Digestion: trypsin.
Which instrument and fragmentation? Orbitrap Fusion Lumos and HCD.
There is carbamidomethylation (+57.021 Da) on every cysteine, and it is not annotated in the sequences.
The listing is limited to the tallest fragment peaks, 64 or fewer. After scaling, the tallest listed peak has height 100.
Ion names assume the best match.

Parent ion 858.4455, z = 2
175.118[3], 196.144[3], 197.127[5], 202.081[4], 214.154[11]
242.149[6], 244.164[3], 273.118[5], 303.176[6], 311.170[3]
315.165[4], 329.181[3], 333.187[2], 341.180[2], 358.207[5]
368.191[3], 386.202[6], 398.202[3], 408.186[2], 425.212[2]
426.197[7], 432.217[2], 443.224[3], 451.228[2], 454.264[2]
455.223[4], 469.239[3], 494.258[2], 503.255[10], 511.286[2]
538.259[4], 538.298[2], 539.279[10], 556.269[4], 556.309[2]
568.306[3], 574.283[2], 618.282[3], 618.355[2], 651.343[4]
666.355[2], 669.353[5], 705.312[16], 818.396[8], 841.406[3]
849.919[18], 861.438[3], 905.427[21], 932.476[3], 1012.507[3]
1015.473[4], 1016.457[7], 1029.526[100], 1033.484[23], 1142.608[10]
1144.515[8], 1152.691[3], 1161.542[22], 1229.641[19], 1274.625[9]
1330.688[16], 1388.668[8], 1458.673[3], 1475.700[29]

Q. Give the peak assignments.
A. 175.118 is y1; 273.118 is b4; 329.181 is internal-GGLT; 333.187 is y3; 358.207 is a5; 368.191 is b5-H2O; 386.202 is b5; 469.239 is b6-H2O; 556.269 is b7-H2O; 574.283 is b7; 618.355 is y6; 669.353 is b8-H2O; 861.438 is y8; 932.476 is y9; 1012.507 is y10-NH3; 1029.526 is y10; 1142.608 is y11; 1229.641 is y12; 1330.688 is y13

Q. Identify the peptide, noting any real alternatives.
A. {"TGGGLTSLPANEATLSAR": 0.99}

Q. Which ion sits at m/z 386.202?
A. At m/z 386.202 the ion is b5, which denotes the first 5 residues (TGGGL), charge 1+.

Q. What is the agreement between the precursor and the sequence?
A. Compared with the calculated m/z (858.4498), the error amounts to -5.0 ppm.

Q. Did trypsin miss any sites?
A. It has none.